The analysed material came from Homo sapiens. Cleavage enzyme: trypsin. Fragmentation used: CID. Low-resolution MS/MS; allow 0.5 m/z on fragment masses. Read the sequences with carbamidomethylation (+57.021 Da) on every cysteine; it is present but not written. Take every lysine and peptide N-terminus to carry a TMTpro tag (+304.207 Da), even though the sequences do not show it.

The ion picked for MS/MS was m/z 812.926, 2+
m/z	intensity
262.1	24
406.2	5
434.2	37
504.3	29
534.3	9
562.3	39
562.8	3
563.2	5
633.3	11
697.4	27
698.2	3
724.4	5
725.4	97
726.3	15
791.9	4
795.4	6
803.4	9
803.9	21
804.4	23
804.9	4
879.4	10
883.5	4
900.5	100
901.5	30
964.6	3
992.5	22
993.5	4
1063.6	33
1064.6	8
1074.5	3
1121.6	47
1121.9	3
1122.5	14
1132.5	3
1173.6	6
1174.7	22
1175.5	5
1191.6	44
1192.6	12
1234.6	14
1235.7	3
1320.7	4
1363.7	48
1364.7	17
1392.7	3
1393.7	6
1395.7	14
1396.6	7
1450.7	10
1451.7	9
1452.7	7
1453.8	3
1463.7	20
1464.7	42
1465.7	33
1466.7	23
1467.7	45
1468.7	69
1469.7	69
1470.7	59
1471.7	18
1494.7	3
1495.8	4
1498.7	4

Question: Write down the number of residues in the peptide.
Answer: Peptide length = 11 residues.

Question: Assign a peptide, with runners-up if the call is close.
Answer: EQYPGIEIESR
Match confidence: firm

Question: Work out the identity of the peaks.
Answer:
262.1 y2
406.2 a1
434.2 b1
504.3 y4
534.3 a2
562.3 b2
633.3 y5
697.4 a3
725.4 b3
726.3 b3 13C
803.4 y7
803.9 parent-H2O++
879.4 b5
883.5 y8-NH3
900.5 y8
901.5 y8 13C
964.6 a6
992.5 b6
993.5 b6 13C
1063.6 y9
1064.6 y9 13C
1121.6 b7
1173.6 y10-H2O
1174.7 y10-NH3
1175.5 y10-NH3 13C
1191.6 y10
1192.6 y10 13C
1234.6 b8
1235.7 b8 13C
1363.7 b9
1364.7 b9 13C
1450.7 b10
1451.7 b10 13C